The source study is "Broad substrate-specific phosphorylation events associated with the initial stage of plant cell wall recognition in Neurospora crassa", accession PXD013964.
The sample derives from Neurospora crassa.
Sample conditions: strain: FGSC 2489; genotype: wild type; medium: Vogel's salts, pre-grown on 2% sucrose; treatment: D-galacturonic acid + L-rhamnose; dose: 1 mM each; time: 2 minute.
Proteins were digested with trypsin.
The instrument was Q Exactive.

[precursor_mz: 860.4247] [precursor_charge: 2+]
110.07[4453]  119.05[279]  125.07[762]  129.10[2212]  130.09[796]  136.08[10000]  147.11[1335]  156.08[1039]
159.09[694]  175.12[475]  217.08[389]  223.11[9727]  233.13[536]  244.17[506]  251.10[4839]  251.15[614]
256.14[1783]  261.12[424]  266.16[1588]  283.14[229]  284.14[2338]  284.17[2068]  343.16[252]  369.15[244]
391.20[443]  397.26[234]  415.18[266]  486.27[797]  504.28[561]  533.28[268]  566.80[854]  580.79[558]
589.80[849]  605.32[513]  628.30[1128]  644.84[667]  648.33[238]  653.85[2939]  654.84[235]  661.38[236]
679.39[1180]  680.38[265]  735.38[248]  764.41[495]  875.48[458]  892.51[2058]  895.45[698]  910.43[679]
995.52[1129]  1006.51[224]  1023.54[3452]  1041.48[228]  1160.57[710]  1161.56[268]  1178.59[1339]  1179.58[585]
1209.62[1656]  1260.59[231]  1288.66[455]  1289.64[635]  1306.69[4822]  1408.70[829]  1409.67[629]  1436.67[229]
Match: SYYPWMGRPGQLHK
Confidence: very strong, 99%
Formula: C80H114N22O19S | Precursor mass error: -0.2 ppm | Cleavages seen: 9 of 13 | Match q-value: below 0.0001
Assignments: 147.11 y1+, 284.17 y2+, 397.26 y3+, 679.39 y6+, 892.51 y8+, 1023.54 y9+, 1209.62 y10+, 605.32 y10++, 1306.69 y11+, 653.85 y11++, 735.38 y12++, 251.10 b2+, 1436.67 b12+, 129.10 y1-H2O+, 130.09 y1-NH3+, 266.16 y2-H2O+, 875.48 y8-NH3+, 1289.64 y11-NH3+, 223.11 a2+, 233.13 int. YP-CO, 251.15 int. LH, 256.14 int. PW-CO, 261.12 int. YP, 283.14 int. PGQ, 284.14 int. PW, 415.18 int. PWM, 533.28 int. PGQLH, 628.30 int. PWMGR, 110.07 imm. H, 136.08 imm. Y, 159.09 imm. W